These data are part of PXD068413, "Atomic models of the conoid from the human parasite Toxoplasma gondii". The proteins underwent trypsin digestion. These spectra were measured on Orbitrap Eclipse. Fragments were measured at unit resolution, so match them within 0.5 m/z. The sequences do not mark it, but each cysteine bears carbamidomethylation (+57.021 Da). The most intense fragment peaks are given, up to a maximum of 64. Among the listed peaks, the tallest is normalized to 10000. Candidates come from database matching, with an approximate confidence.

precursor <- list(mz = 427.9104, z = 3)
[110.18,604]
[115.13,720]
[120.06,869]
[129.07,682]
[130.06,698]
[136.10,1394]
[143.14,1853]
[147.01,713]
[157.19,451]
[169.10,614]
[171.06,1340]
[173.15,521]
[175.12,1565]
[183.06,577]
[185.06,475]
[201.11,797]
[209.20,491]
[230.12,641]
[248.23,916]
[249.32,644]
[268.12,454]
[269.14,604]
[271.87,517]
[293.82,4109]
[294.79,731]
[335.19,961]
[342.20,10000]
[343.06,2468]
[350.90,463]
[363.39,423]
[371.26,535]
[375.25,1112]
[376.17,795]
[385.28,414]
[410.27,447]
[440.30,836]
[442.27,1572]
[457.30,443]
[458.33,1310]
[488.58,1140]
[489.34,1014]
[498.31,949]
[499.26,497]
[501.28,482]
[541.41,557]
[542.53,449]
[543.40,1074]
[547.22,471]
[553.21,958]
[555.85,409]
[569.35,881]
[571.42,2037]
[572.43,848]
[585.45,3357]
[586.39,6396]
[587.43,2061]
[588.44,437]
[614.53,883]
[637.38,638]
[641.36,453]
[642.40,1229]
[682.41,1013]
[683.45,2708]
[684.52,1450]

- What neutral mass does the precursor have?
  1280.709 Da. Working: subtract the proton mass 1.00728 from the m/z, then multiply by 3.

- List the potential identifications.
  RTLSLAAAYSTK
Certainty: 99%
Other possibilities: none found

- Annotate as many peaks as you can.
  248.23 [y2] | 335.19 [y3] | 498.31 [y4] | 569.35 [y5] | 371.26 [b3] | 458.33 [b4] | 571.42 [b5] | 642.40 [b6] | 440.30 [b4-H2O] | 543.40 [a5] | 136.10 [imm. Y] | 572.43 [b5 iso1]

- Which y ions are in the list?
  y2, y3, y4 and y5.

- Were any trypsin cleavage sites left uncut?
  Missed after R1; count 1.